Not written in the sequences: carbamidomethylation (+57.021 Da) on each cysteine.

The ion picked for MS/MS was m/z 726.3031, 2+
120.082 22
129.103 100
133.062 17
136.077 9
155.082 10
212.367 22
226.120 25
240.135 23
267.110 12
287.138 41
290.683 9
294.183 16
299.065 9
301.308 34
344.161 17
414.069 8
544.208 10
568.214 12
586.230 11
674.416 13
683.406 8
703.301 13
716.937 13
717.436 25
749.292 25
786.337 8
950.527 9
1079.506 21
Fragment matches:
mz,ion
133.062,y(1)
287.138,y(3)
344.161,y(4)
703.301,y(7)
267.110,b(2)
586.230,b(5)
749.292,b(6)
568.214,b(5)-H2O
120.082,imm F
136.077,imm Y
Likeliest peptide: EHGDFYPFDGPGN - secure
Calculated mass: 1450.5790 Da
Error: +8.7 ppm
Cleavages seen: 6 of 12
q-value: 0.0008
Protein: Stromelysin-1 (MMP3, P08254)
Organism: Homo sapiens
Observed mass: 1450.592 Da
Peptide ends: one end was not made by the enzyme
Order taken from the database: E1-H2, G3-F5, P7-D9, P11-G12

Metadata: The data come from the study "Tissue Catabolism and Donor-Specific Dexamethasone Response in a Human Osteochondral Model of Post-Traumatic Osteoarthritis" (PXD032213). Source organism: Homo sapiens. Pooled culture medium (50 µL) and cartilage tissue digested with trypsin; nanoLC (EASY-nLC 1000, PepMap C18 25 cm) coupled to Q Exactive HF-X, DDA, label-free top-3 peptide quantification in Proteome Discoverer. Protease for the digest: trypsin. How were the spectra acquired? On Q Exactive HF-X, using HCD.